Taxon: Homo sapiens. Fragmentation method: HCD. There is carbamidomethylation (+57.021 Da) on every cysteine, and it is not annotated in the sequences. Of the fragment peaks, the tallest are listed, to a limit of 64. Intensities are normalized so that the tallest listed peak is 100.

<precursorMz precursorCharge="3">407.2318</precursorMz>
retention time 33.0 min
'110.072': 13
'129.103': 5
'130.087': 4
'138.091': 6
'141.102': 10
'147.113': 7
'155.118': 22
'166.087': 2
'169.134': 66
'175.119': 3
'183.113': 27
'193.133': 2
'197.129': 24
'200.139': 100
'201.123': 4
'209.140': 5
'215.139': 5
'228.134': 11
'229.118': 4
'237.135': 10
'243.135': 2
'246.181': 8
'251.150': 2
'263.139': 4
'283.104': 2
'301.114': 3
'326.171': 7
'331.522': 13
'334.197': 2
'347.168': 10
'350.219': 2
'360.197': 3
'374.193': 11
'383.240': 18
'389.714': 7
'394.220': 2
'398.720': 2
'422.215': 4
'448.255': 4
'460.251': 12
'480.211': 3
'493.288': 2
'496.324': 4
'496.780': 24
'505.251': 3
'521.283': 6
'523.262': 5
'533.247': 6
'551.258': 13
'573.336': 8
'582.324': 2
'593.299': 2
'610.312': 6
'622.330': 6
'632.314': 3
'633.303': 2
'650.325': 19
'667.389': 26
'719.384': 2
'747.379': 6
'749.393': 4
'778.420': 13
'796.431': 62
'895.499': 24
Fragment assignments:
147.113 y1+
246.181 y2+
383.240 y3+
496.324 y4+
667.389 y6+
334.197 y6++
796.431 y7+
398.720 y7++
895.499 y8+
448.255 y8++
496.780 y9++
331.522 y9+++
228.134 b2+
129.103 y1-H2O+
130.087 y1-NH3+
778.420 y7-H2O+
389.714 y7-H2O++
593.299 b6-NH3+
200.139 a2+
169.134 internal-PV-CO
197.129 internal-PV
201.123 internal-VE-CO
209.140 internal-HV-CO
229.118 internal-VE
237.135 internal-HV
251.150 internal-IH
283.104 internal-EGN-H2O
301.114 internal-EGN
326.171 internal-PVE
350.219 internal-IHV
422.215 internal-GNIH
110.072 H immonium
Top hit: NLPVEGNIHVK
Match confidence: 99%
Modifications: none; Chemical formula: C54H90N16O16; Calculated monoisotopic mass: 1218.6721 Da; Mass error: +1.2 ppm; Share of listed intensity explained: 69%; Bond coverage: 8 of 10; Organism: Homo sapiens; Neutral mass: 1218.674 Da; Residues whose order the peaks leave open: N1-L2, G6-N7